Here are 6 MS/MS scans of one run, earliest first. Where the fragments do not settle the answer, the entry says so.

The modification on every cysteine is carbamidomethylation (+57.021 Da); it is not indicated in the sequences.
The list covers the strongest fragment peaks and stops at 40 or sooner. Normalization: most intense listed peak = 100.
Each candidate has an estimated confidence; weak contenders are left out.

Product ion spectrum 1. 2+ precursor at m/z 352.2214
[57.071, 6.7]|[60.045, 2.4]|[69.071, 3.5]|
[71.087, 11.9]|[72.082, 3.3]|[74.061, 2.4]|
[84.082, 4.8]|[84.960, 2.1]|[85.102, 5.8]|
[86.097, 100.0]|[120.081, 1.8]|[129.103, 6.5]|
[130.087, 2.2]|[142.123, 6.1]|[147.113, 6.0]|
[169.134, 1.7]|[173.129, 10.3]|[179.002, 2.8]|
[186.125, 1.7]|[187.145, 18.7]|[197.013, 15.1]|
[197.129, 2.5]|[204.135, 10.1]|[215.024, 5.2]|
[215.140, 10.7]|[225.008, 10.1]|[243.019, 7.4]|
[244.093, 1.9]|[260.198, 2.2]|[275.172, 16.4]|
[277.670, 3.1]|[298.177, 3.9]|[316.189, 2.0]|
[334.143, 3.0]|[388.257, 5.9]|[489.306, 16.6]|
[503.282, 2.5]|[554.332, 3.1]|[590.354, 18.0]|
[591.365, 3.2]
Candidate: ITTLAGK (0.95)
Explained intensity: 66%
Bond coverage: 6 of 6
Order not shown by the fragments: none
Ion assignments:
74.06  imm. T
84.08  imm. K-17
86.10  imm. L/I
129.10  y1-18
130.09  y1-17
147.11  y1
186.13  y2-18
187.15  a2
197.13  b2-18
204.14  y2
215.14  b2
275.17  y3
298.18  b3-18
316.19  b3
388.26  y4
489.31  y5
590.35  y6

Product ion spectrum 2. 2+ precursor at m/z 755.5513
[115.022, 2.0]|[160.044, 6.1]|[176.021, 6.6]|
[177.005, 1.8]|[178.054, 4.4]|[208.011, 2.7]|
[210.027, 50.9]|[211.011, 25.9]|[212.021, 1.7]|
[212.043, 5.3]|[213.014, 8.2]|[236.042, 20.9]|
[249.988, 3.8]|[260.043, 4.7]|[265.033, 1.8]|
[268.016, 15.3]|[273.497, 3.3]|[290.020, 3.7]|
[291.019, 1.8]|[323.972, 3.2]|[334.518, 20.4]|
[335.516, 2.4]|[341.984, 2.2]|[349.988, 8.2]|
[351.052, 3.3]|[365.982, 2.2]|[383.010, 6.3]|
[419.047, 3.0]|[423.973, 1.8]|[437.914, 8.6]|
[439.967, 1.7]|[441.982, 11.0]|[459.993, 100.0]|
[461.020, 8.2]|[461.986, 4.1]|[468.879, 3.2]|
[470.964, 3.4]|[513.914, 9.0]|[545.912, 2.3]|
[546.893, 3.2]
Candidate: unknown

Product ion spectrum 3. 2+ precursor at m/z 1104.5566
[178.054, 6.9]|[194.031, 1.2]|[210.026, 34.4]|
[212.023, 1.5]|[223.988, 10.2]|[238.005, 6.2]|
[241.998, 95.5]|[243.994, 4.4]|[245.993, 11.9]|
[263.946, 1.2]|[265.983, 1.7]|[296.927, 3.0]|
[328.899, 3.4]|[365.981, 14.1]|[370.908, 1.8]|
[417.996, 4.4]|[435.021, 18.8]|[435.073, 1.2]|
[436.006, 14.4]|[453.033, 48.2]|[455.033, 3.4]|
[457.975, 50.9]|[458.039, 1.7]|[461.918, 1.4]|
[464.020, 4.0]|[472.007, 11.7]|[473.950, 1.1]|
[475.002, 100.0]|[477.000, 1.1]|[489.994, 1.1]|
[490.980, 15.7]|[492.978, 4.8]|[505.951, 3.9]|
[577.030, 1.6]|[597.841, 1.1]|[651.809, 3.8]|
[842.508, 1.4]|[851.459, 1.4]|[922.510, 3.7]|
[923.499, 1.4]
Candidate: unidentified

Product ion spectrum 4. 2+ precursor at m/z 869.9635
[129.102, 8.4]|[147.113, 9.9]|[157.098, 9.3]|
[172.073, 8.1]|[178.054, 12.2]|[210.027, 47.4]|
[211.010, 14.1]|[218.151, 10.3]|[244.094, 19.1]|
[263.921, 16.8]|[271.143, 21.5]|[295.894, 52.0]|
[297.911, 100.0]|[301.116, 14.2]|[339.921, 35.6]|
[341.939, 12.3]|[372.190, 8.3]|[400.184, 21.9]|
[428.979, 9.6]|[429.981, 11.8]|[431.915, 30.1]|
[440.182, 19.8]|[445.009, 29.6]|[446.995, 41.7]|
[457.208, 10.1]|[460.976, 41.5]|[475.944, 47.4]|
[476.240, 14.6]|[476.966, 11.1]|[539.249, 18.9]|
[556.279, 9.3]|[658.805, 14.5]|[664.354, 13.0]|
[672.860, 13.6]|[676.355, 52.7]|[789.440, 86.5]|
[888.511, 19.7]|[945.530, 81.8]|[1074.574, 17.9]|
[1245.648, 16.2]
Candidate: no peptide assigned

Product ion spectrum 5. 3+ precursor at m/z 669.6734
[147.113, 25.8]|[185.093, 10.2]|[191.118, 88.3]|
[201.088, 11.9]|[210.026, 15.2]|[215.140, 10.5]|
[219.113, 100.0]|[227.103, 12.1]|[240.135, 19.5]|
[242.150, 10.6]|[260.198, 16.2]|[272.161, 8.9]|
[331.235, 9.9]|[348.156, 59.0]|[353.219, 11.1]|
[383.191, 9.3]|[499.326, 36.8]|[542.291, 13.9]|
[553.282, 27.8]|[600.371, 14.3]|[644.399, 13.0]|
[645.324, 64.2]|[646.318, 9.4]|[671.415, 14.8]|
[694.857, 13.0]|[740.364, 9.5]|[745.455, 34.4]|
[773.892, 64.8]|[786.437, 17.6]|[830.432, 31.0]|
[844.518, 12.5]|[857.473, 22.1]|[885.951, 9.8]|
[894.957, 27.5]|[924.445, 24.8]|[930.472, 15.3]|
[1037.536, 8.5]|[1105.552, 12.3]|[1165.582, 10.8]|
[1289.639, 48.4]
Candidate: unknown

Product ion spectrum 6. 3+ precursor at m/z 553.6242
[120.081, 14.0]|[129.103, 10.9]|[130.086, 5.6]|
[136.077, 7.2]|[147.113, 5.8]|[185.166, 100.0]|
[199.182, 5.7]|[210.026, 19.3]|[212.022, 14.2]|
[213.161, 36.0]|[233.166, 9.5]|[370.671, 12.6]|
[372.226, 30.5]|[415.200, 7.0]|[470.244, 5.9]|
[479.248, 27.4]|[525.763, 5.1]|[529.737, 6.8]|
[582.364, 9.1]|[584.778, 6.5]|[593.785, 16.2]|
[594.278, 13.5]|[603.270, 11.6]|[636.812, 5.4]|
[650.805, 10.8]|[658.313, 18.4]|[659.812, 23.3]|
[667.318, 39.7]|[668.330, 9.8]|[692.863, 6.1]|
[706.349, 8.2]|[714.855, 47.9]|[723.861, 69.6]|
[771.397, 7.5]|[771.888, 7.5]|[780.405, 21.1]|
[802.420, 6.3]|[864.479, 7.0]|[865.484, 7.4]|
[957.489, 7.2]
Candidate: not identified

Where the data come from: The protease here was trypsin. The mass spectrometer was Q Exactive.